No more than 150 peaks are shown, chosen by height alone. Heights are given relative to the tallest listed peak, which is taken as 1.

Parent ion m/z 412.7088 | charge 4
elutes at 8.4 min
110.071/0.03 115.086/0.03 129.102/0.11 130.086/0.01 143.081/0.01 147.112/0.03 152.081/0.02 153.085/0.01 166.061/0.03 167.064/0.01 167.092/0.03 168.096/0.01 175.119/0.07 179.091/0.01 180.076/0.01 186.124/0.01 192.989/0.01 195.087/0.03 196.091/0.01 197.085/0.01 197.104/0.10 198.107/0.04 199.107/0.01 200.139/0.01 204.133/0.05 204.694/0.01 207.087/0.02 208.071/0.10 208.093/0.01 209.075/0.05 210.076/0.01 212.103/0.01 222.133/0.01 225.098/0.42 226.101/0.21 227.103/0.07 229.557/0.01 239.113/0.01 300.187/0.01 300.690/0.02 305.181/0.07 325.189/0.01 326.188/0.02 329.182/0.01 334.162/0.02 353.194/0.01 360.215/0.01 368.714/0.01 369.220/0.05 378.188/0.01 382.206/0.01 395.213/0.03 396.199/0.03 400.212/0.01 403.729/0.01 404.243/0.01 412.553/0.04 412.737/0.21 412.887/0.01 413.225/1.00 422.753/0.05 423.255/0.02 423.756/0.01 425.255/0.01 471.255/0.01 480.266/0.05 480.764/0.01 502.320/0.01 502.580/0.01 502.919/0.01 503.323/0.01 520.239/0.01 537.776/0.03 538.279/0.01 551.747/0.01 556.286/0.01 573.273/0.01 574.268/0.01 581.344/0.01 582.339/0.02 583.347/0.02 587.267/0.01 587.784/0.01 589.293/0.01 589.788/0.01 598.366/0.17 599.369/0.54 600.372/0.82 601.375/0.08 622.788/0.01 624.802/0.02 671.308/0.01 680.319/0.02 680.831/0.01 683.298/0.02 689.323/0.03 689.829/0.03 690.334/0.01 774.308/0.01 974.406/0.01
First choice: AAKEACDDGRGVAVTGK [90%]
Modifications: none; Formula: C66H114N22O25S; Intensity explained: 13%; Bond coverage: 12 of 16; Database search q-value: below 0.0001; Source protein: succinate dehydrogenase (Amuc_0985, B2UQS9); Residues: 351-367; Taxon: Akkermansia muciniphila; Observed mass: 1646.806 Da; Order taken from the database: G9-V12
Peak labels:
a2 115.086
y1-H2O 129.102
y1-NH3 130.086
b2 143.081
y1 147.112
y2-H2O 186.124
y2 204.133
y3 305.181
b4-H2O 382.206
b4 400.212
y4 404.243
y9^2 422.753
y9^2 M+1 423.255
y9^2 M+2 423.756
b5 471.255
y10^2 480.266
y10^2 M+1 480.764
y15^3 502.580
y15^3 M+1 502.919
y11^2 537.776
y11^2 M+1 538.279
b6 574.268
b12^2 587.267
y12^2 589.293
b13^2 622.788
y13^2 624.802
y14-H2O^2 680.319
y14^2 689.323
y14^2 M+1 689.829
y14^2 M+2 690.334

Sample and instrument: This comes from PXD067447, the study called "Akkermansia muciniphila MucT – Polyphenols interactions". Sampled organism(s): Akkermansia muciniphila ATCC BAA-835. The sample: strain: MucT (ATCC BAA-835); material: cells; medium: basal medium; treatment: vehicle control; time: 12 h. For digestion, trypsin was used. Fragmentation: HCD; instrument: Orbitrap Exploris 480.